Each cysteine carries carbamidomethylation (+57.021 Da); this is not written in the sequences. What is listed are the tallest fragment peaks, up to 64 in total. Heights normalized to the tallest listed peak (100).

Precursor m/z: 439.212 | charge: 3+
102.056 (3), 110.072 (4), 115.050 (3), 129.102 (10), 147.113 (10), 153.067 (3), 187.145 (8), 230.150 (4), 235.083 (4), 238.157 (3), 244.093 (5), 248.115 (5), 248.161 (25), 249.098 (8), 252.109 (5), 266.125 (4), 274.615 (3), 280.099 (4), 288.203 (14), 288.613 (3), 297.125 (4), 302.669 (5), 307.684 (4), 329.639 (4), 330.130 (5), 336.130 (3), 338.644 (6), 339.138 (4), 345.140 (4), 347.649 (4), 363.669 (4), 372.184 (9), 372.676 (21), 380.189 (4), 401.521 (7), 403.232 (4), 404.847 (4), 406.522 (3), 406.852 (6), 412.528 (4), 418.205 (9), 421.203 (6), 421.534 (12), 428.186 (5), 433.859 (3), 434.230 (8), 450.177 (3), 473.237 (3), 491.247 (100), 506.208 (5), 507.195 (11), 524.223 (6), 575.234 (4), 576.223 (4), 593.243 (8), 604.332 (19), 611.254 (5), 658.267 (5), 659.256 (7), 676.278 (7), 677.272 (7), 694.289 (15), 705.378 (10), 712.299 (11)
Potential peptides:
- QHSNGSTIGGETK, 0.99
Modifications: none; Elemental formula: C52H86N18O22; Bond coverage: 8 of 12; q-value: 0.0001; Source protein: 5'-3' exoribonuclease 1 (XRN1, P22147); Residues: 1478-1490; Taxon: Saccharomyces cerevisiae
Explained peaks: 491.247: y5, 248.161: y2, 604.332: y6, 694.289: b7-H2O, 712.299: b7, 507.195: b5-NH3, 705.378: y7, 129.102: y1-H2O, 147.113: y1, 249.098: b2-NH3, 593.243: b6-H2O, 434.230: y4, 524.223: b5, 611.254: b6, 506.208: b5-H2O, 302.669: y6++, 244.093: internal GGE, 248.115: b2-H2O, 230.150: y2-H2O, 266.125: b2, 345.140: internal GGET, 110.072: imm H, 297.125: b6-H2O++, 347.649: b7-H2O++, 102.056: imm E, 115.050: internal GG, 450.177: b4-NH3, 473.237: y5-H2O, 336.130: b3-NH3

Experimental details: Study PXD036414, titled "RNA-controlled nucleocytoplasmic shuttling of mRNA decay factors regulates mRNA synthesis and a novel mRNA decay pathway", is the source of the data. Species sampled: Saccharomyces cerevisiae. Recorded for this sample: treatment: anti-FLAG pull-down (bait Xrn1-FLAG); extract: SDS-PAGE in-gel tryptic digest. The proteins had been digested by trypsin. Mass spectrometer Q Exactive, fragmentation HCD.